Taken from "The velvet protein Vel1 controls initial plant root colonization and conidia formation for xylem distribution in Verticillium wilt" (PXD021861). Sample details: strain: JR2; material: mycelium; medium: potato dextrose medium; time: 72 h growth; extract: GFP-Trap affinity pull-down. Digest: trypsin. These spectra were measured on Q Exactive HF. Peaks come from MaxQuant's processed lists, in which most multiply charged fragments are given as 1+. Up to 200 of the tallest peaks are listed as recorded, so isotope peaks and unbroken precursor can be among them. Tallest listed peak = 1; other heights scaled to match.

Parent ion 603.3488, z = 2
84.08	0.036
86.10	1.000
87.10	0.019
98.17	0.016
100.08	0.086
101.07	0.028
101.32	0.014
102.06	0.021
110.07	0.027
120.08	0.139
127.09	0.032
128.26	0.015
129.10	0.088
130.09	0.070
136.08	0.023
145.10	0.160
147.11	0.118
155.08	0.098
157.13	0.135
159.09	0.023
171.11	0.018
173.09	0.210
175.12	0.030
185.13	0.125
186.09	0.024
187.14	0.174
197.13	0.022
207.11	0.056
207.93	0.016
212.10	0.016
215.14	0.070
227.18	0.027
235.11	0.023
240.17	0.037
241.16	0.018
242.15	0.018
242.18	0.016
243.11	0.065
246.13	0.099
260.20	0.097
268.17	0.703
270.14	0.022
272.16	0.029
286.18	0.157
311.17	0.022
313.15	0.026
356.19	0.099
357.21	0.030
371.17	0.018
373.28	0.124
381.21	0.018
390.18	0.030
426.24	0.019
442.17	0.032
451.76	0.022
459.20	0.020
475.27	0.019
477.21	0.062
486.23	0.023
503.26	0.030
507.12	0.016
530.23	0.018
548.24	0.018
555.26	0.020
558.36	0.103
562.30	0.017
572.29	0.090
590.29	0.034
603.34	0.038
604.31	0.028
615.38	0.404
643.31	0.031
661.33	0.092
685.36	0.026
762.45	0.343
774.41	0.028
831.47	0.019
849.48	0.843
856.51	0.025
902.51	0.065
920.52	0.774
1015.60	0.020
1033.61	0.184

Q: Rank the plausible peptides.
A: ATIASFGGQLLK
Confidence in the match: 99%
Alternative assignments: none in contention

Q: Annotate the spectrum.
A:
86.10,L/I immonium
849.48,y8
920.52,y9
268.17,b3-H2O
615.38,y6
762.45,y7
173.09,b2
1033.61,y10
187.14,int TI-CO
145.10,a2
286.18,b3
120.08,F immonium
157.13,int IA-CO
185.13,int IA
373.28,y3
147.11,y1
558.36,y5
356.19,int GGQL
155.08,b2-H2O
260.20,y2
129.10,y1-H2O
130.09,y1-NH3
215.14,int TI
902.51,y9-H2O
243.11,int GGQ
207.11,int SF-CO
84.08,K-NH3 immonium
357.21,b4
390.18,int FGGQ
272.16,int IAS
101.07,Q immonium
227.18,int LL
186.09,int GQ
235.11,int SF
197.13,int TI-H2O
451.76,y9-H2O++
1015.60,y10-H2O
831.47,y8-H2O
87.10,L/I immonium iso1
426.24,b5-H2O
242.18,y2-H2O